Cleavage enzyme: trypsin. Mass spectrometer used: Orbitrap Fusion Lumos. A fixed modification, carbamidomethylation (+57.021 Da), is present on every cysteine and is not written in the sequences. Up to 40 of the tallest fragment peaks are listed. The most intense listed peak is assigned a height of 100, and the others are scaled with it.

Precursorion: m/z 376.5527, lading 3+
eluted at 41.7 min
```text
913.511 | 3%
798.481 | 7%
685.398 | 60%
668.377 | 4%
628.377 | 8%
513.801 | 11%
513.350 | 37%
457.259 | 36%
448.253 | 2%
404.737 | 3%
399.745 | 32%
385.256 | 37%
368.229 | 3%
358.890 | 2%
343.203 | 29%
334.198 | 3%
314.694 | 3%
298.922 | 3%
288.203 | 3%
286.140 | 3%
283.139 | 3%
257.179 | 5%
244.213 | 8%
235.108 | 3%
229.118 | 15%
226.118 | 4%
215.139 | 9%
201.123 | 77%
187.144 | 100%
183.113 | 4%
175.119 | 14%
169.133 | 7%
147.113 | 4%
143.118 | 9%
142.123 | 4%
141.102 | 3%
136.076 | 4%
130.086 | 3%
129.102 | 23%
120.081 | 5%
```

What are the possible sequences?
TLDIGDKPIR (0.99)

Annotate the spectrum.
175.119 = y1 | 187.144 = a2 | 201.123 = internal LD-CO | 215.139 = b2 | 229.118 = internal LD | 257.179 = y4^2+ | 286.140 = internal DIG | 288.203 = y2 | 314.694 = y5^2+ | 334.198 = y6-H2O^2+ | 343.203 = y6^2+ | 368.229 = y3-NH3 | 385.256 = y3 | 399.745 = y7^2+ | 448.253 = y8-H2O^2+ | 457.259 = y8^2+ | 513.350 = y4 | 513.801 = y9^2+ | 628.377 = y5 | 668.377 = y6-NH3 | 685.398 = y6 | 798.481 = y7 | 913.511 = y8

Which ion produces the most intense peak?
m/z 187.144, ion a2, the first 2 residues (TL), charge 1+, minus CO.

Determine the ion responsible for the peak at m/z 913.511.
The identity of the m/z 913.511 peak is y8: the last 8 residues (DIGDKPIR), charge 1+.

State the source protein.
Coatomer subunit beta' (EHI_004590, A0A8U0WQ02), residues 51 to 60.